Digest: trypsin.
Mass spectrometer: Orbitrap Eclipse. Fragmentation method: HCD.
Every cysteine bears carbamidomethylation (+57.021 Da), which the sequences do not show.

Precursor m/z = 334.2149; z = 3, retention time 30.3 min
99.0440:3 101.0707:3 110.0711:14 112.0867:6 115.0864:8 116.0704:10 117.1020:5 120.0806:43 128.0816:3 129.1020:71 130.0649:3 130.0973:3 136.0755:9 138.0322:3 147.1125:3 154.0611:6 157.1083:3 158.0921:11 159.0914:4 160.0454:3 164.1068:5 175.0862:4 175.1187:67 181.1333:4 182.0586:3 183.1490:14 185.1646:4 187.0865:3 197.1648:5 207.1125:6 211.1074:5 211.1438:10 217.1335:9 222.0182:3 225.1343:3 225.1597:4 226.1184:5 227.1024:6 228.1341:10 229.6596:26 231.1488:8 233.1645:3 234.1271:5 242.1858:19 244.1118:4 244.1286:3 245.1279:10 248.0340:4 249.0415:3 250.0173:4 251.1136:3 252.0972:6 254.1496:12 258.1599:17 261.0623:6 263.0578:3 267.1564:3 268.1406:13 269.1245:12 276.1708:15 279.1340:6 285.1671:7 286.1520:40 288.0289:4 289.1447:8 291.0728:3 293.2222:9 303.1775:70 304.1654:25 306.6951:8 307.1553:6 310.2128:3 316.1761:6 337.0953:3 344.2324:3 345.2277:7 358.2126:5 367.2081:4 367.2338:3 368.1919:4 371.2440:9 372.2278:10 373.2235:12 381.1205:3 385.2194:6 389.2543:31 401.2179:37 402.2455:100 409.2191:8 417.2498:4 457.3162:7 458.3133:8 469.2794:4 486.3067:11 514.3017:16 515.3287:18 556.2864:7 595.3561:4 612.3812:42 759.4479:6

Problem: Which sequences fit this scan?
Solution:
  IKFPLVQR: confident, 98%

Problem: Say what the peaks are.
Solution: 175.1187 y(1) | 303.1775 y(2) | 402.2455 y(3) | 515.3287 y(4) | 612.3812 y(5) | 306.6951 y(5)^2+ | 759.4479 y(6) | 242.1858 b(2) | 389.2543 b(3) | 486.3067 b(4) | 157.1083 y(1)-H2O | 158.0921 y(1)-NH3 | 285.1671 y(2)-H2O | 286.1520 y(2)-NH3 | 385.2194 y(3)-NH3 | 595.3561 y(5)-NH3 | 225.1597 b(2)-NH3 | 371.2440 b(3)-H2O | 372.2278 b(3)-NH3 | 469.2794 b(4)-NH3 | 458.3133 a(4) | 183.1490 internal-PL-CO | 211.1438 internal-PL | 217.1335 internal-FP-CO | 228.1341 internal-VQ | 245.1279 internal-FP | 276.1708 internal-KF | 310.2128 internal-PLV | 358.2126 internal-FPL | 373.2235 internal-KFP | 101.0707 imm. Q | 112.0867 imm. R-NH3 | 120.0806 imm. F